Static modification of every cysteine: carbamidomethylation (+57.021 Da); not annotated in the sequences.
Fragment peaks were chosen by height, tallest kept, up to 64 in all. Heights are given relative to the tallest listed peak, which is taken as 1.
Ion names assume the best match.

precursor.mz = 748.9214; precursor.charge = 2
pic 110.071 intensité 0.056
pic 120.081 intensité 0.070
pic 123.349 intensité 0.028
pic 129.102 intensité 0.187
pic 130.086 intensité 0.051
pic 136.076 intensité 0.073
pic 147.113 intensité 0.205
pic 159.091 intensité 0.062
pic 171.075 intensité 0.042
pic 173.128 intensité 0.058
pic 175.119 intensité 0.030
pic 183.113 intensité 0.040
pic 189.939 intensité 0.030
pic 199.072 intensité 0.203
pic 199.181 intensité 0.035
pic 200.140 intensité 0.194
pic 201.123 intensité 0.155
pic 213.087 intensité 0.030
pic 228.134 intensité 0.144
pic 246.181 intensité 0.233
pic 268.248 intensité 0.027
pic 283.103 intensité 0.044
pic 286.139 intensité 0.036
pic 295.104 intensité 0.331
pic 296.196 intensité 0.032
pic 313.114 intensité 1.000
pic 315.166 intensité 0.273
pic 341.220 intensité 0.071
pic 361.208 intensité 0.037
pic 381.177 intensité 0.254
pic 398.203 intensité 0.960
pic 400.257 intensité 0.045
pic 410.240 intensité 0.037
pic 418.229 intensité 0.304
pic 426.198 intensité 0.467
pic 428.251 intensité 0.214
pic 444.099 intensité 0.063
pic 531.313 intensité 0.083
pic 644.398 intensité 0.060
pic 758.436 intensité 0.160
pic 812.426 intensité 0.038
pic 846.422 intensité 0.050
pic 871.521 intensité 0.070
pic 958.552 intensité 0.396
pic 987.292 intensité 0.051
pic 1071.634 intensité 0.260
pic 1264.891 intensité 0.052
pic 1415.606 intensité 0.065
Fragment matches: 129.102 = y1-H2O+ | 130.086 = y1-NH3+ | 147.113 = y1+ | 171.075 = a2+ | 173.128 = internal-IS-CO | 183.113 = internal-IS-H2O | 199.072 = b2+ | 200.140 = internal-NI-CO | 201.123 = internal-IS | 228.134 = internal-NI | 246.181 = y2+ | 286.139 = internal-LGD | 295.104 = b3-H2O+ | 313.114 = b3+ | 315.166 = internal-SNI | 341.220 = internal-NII | 361.208 = y3+ | 398.203 = a4+ | 418.229 = y4+ | 426.198 = b4+ | 428.251 = internal-SNII | 531.313 = y5+ | 644.398 = y6+ | 758.436 = y7+ | 871.521 = y8+ | 958.552 = y9+ | 1071.634 = y10+
Peptide: (pyro)-QSNIISINLLGDVK (0.99)
PTMs: cyclisation to pyroglutamate on the N-terminus
Molecular formula: C66H113N17O22
Protein: ribose-phosphate diphosphokinase (prs, A0A0B7GTB7)
Location: 282-295
Precursor neutral mass: 1495.828 Da
Order not fixed by the main ion series: Q1-S2

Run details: Peptides were produced with trypsin as the protease. Instrument for these spectra: Q Exactive.